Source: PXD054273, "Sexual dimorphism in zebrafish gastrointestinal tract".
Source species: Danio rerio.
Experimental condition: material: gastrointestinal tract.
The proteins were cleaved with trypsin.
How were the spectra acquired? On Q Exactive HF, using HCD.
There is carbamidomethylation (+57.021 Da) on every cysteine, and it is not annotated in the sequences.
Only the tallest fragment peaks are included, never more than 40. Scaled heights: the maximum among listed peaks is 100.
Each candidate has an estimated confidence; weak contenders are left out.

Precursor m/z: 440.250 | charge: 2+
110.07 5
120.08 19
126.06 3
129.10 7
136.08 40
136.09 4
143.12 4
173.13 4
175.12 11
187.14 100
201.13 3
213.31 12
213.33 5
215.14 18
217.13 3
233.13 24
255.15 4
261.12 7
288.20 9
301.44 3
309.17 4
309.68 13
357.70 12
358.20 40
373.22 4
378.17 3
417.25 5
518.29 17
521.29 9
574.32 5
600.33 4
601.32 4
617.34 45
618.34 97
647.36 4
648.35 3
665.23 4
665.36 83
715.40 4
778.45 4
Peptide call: TLFTELR [0.99]
Molecular formula: C40H66N10O12
Calculated monoisotopic mass: 878.4862 Da
Intensity explained: 42%
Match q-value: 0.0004
Protein: Transmembrane protein 33 (tmem33, Q803C2)
Fragment matches:
y1	175.12
y2	288.20
y3	417.25
y4	518.29
y5	665.36
y6	778.45
b2	215.14
y5-18	647.36
a2	187.14
internal-FTE	378.17
immonium F	120.08